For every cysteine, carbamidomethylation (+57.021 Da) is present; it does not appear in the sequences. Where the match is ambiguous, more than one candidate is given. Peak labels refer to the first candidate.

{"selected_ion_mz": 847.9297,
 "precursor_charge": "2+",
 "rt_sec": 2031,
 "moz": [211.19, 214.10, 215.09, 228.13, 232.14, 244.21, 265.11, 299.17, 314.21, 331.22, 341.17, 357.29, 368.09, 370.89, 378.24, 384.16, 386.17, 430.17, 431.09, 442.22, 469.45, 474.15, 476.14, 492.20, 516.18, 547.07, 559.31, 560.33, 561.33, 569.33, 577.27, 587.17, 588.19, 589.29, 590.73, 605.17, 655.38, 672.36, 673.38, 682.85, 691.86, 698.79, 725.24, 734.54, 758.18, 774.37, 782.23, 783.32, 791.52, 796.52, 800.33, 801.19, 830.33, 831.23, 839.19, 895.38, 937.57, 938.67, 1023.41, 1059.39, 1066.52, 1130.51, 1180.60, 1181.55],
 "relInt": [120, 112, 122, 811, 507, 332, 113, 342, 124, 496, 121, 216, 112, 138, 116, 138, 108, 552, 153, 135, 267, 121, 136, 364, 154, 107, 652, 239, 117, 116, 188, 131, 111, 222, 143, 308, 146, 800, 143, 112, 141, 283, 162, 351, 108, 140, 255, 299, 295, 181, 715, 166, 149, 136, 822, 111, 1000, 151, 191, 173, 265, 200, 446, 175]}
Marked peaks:
- y2 +GR, 232.14
- y3 +V, 331.22
- y4 +V, 430.17
- y5 +E, 559.31
- y6 +I, 672.36
- y7 +Q, 800.33
- y8 +H, 937.57
- y8 2+, 469.45
- y9 +E, 1066.52
- y10 +N, 1180.60
- y13 2+ +ASE, 734.54
- y14 2+ +N, 791.52
- b2 +IN, 228.13
- b3 +A, 299.17
- b4 +S, 386.17
- b7 +ENE, 758.18
- b8 +H, 895.38
- b9 +Q, 1023.41
- y2-H2O, 214.10
- y2-NH3, 215.09
- y3-NH3, 314.21
- b2-NH3, 211.19
- b4-H2O, 368.09
- y6-NH3 or y11 2+, 655.38
- p-H2O 2+, 839.19
- y4 isotope, 431.09
- y5 isotope, 560.33
- y6 isotope, 673.38
- y7 isotope, 801.19
- y8 isotope, 938.67
- y10 isotope, 1181.55
Likeliest peptide: INASENEHQIEVVGR
Confidence: 99%
Chemical formula: C70H115N23O26
Monoisotopic mass: 1693.8384 Da
Mass error: +3.8 ppm
Measured neutral mass: 1693.845 Da
Order not shown by the fragments: G14-R15

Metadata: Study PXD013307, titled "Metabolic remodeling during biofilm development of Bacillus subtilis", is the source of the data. The sample material stems from Bacillus subtilis subsp. subtilis NCIB 3610 = ATCC 6051 = DSM 10. Conditions of this sample: strain: NCIB 3610; material: pellicle biofilm cells; time: 28 h. Peptides were generated by digestion with trypsin. Fragmentation used: HCD. Fragments were measured at unit resolution, so match them within 0.5 m/z.